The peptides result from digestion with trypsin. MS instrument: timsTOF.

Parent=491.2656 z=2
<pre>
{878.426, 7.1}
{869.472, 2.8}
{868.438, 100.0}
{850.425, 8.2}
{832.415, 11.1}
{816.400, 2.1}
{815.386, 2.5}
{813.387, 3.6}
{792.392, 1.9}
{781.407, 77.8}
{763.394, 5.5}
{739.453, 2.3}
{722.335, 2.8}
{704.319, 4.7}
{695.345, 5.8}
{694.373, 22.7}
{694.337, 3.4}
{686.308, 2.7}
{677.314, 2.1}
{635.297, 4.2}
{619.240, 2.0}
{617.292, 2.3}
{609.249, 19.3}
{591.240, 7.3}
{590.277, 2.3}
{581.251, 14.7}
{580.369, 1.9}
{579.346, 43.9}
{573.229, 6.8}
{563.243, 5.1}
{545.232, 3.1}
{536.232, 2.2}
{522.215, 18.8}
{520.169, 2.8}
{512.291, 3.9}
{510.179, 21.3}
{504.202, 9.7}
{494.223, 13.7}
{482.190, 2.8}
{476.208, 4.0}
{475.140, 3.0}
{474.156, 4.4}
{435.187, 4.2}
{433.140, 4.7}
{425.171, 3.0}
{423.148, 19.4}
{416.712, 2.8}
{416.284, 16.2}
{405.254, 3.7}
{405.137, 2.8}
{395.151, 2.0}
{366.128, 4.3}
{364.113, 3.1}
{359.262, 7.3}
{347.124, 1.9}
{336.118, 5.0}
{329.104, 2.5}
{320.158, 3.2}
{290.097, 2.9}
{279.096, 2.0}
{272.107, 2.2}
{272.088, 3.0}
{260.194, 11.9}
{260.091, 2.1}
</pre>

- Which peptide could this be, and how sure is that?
  LSSDYGVLK - very high

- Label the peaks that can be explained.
  868.438  y8
781.407  y7
579.346  y5
694.373  y6
423.148  internal SDYG
416.284  y4
260.194  y2
850.425  y8-H2O
359.262  y3
763.394  y7-H2O
336.118  internal DYG
704.319  b7-H2O
366.128  internal SDY
435.187  internal DYGV
694.337  a7
320.158  internal YGV
272.088  internal SSD-H2O
290.097  internal SSD
722.335  b7
279.096  internal DY

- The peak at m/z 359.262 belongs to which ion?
  m/z 359.262 is assigned as y3, that is, the last 3 residues (VLK), charge 1+.

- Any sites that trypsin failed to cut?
  None present.

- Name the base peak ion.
  For m/z 868.438, the assignment is y8: the last 8 residues (SSDYGVLK), charge 1+.

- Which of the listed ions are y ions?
  y2, y3, y4, y5, y6, y7 and y8.